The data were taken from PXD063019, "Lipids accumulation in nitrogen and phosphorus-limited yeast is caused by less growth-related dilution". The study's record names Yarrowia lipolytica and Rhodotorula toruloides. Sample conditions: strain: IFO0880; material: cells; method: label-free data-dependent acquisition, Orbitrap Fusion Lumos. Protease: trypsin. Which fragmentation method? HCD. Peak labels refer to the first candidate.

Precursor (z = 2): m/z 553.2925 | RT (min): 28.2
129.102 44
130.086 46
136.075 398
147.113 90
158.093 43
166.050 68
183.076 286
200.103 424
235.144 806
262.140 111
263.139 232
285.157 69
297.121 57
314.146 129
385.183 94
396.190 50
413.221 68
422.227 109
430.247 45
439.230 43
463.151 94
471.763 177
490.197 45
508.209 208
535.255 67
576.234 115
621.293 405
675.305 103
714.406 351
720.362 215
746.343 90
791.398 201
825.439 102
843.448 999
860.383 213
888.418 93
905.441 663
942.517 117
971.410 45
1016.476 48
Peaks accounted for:
m/z 129.102: y1-H2O+
m/z 130.086: y1-NH3+
m/z 136.075: imm. Y
m/z 147.113: y1+
m/z 235.144: a2+
m/z 263.139: b2+
m/z 413.221: y3-NH3+
m/z 422.227: y7++
m/z 430.247: y3+
m/z 471.763: y8++
m/z 714.406: y6+
m/z 825.439: y7-H2O+
m/z 843.448: y7+
m/z 942.517: y8+
Matches:
- YVEGARPWK 99%
Calculated monoisotopic mass: 1104.5716 Da
Precursor mass error: -1.1 ppm
Explained intensity: 47%
Backbone bonds with an ion: 5 of 8
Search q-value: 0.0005